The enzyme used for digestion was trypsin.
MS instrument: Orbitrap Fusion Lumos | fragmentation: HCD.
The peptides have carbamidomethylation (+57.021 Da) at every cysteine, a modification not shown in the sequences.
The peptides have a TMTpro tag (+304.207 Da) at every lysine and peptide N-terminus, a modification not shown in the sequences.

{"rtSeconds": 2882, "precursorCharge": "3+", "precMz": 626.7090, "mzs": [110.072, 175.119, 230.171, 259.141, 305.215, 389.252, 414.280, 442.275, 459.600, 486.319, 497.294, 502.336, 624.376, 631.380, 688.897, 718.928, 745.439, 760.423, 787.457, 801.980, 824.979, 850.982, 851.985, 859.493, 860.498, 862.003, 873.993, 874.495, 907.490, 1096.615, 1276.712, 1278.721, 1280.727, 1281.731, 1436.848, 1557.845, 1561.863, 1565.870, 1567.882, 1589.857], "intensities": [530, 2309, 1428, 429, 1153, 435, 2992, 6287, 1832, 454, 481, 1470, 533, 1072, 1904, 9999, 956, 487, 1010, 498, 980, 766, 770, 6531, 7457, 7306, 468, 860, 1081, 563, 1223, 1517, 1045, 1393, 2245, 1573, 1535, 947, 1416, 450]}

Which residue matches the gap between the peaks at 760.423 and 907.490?
The gap equals 147.067 and corresponds to phenylalanine (F), which has a residue mass of 147.068.

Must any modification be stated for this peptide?
No, there is none to report.

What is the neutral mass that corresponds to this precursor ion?
Taking the proton mass 1.00728 off the m/z and then multiplying by 3 gives 1877.105 Da.

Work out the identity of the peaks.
[(175.119, "y1"), (389.252, "y3"), (502.336, "y4"), (631.380, "y5"), (760.423, "y6"), (907.490, "y7"), (1436.848, "y9"), (718.928, "y9 2+"), (442.275, "b1"), (486.319, "b3 2+"), (624.376, "b5 2+"), (688.897, "b6 2+"), (745.439, "b7 2+"), (801.980, "b8 2+"), (259.141, "y2-NH3"), (414.280, "a1"), (110.072, "H immonium"), (305.215, "whole tag")]

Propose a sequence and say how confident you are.
#1 HPKFEEILTR (confident)

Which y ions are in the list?
y1, y3, y4, y5, y6, y7 and y9.

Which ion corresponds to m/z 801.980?
Assignment for m/z 801.980: b8 2+, i.e. the first 8 residues (HPKFEEIL), charge 2+.

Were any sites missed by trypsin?
1 in total, after K3.

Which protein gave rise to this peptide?
Creatine kinase M-type (Ckm, P07310), residues 305 to 314.